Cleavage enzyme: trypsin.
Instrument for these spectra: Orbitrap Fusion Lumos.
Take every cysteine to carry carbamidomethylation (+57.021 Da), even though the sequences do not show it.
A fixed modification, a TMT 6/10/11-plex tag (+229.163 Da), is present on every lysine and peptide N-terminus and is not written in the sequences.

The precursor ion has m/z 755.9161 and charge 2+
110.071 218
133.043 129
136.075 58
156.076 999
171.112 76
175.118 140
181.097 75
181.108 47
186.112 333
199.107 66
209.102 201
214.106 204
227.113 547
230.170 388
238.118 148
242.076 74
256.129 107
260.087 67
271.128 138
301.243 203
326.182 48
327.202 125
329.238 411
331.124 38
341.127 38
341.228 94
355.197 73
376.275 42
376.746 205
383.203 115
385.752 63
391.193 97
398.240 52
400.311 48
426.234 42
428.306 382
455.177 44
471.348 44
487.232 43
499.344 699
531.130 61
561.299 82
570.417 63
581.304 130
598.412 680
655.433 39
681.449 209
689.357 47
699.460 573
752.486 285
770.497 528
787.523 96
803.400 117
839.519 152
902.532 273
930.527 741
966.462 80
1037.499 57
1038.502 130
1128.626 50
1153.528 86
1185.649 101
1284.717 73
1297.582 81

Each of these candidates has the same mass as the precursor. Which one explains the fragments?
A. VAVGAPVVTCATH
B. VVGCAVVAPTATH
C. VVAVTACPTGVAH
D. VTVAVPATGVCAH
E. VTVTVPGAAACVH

The peptide is VVAVTACPTGVAH (C).

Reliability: secure, 99%
Fragment matches: 156.08 y1; 930.53 b7; 499.34 b3; 598.41 b4; 699.46 b5; 227.11 y2; 770.50 b6; 329.24 b1; 230.17 tag ion; 428.31 b2; 752.49 b6-H2O; 902.53 a7; 110.07 Imm-H; 681.45 b5-H2O; 301.24 a1; 209.10 y2-H2O; 238.12 internal PTG-H2O; 581.30 y6; 133.04 Imm-C(cam); 383.20 y4; 256.13 internal PTG; 1185.65 b10; 171.11 internal VA; 181.10 internal PT-H2O; 1284.72 b11; 355.20 internal PTGV; 199.11 internal PT; 570.42 a4; 1128.63 b9; 326.18 y3; 400.31 a2; 471.35 a3; 426.23 internal PTGVA